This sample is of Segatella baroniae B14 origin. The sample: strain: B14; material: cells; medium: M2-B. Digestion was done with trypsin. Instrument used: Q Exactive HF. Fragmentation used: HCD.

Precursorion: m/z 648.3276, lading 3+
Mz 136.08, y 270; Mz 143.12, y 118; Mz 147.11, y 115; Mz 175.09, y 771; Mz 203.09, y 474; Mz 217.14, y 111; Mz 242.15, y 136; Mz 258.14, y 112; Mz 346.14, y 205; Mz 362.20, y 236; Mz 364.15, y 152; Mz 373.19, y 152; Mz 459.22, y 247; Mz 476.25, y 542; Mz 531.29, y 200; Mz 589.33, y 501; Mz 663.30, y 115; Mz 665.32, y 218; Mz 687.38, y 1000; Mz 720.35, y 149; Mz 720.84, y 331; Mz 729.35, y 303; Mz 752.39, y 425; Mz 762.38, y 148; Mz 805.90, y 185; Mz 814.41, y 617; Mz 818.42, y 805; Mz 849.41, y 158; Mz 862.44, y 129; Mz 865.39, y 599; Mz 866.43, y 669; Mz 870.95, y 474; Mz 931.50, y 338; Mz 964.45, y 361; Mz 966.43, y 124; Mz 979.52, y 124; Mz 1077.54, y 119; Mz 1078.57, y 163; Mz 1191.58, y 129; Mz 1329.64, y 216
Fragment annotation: 147.11 = y1 +K, 362.20 = y3 +SQ, 476.25 = y4 +N, 589.33 = y5 +I, 752.39 = y6 +Y, 866.43 = y7 +N, 979.52 = y8 +L, 1329.64 = y12, 665.32 = y12++, 729.35 = y13++ +Q, 814.41 = y15++ +GI, 870.95 = y16++ +L, 203.09 = b2 +AM, 373.19 = b4 +LG, 865.39 = b9, 964.45 = b10 +V, 1077.54 = b11 +L, 1191.58 = b12 +N, 258.14 = y2-NH3, 459.22 = y4-NH3, 849.41 = y7-NH3, 531.29 = y9-NH3++, 720.35 = y13-H2O++, 720.84 = y13-NH3++, 805.90 = y15-NH3++, 862.44 = y16-NH3++, 175.09 = a2, 242.15 = int. IQ, 136.08 = imm(Y)
Proposed sequence: AMLGIQGGDVLNYINSQK and a sodium ion in place of a proton (+21.982 Da), position not fixed by the fragments
Certainty: probable, 90%
Precursor neutral mass: 1941.961 Da